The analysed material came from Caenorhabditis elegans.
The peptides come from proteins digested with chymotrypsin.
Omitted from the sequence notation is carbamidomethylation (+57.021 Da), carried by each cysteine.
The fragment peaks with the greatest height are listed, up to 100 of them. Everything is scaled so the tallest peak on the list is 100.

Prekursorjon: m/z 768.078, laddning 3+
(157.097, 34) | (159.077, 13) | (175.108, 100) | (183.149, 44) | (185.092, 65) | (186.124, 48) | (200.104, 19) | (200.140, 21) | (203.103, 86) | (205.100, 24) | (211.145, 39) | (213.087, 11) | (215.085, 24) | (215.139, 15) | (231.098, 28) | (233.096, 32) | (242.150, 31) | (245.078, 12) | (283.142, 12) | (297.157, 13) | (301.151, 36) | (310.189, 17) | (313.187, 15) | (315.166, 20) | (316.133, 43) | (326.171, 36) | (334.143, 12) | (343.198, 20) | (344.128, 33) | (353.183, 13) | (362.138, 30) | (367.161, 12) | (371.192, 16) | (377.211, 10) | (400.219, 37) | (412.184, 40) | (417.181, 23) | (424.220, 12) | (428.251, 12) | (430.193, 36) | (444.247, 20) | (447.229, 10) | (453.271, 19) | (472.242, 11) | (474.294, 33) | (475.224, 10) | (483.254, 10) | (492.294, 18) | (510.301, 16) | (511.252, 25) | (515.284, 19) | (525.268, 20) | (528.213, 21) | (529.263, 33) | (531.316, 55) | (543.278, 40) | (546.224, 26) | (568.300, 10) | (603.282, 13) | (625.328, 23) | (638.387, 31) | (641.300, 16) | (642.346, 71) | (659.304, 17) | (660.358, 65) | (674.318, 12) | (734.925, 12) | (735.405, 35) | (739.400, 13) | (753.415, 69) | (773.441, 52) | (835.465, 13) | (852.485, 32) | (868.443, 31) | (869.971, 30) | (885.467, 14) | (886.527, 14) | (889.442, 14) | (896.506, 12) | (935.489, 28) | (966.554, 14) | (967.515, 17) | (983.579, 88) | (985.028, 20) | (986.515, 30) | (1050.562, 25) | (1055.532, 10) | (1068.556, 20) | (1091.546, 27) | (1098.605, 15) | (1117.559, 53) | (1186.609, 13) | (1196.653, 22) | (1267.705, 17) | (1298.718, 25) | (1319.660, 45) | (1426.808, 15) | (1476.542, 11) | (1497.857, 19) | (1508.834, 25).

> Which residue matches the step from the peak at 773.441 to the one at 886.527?
The peaks are 113.086 apart, matching leucine or isoleucine (L/I) with residue mass 113.084.

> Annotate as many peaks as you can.
474.29 [y_4], 531.32 [y_5], 660.36 [y_6], 773.44 [y_7], 886.53 [y_8], 983.58 [y_9], 492.29 [y_9²⁺], 1098.61 [y_10], 1298.72 [y_12], 1426.81 [y_13], 1497.86 [y_14], 1050.56 [y_19²⁺], 203.10 [b_2], 334.14 [b_3], 1091.55 [b_10], 1319.66 [b_12], 642.35 [y_6-H2O], 966.55 [y_9-NH3], 185.09 [b_2-H2O], 316.13 [b_3-H2O], 417.18 [b_4-H2O], 546.22 [b_5-H2O], 659.30 [b_6-H2O], 1186.61 [b_11-H2O], 175.11 [a_2], 297.16 [internal-EGK-H2O], 301.15 [internal-GKD], 313.19 [internal-IQA], 315.17 [internal-EGK], 326.17 [internal-IDP], 343.20 [internal-KDV], 344.13 [internal-MTE-H2O], 353.18 [internal-EIQ-H2O], 362.14 [internal-MTE], 371.19 [internal-EIQ], 400.22 [internal-GKDV], 428.25 [internal-LEGK], 430.19 [internal-EGKD], 444.25 [internal-KSID], 453.27 [internal-PLLE], 472.24 [internal-TEIQ], 475.22 [internal-MTEI], 638.39 [internal-PLLEGK]

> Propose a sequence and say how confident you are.
#1 TTMTEIQAKSIDPLLEGKDVL (confidence 99%)

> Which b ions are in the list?
b2, b3, b10 and b12.

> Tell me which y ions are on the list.
y4, y5, y6, y7, y8, y9, y10, y12, y13, y14 and y19.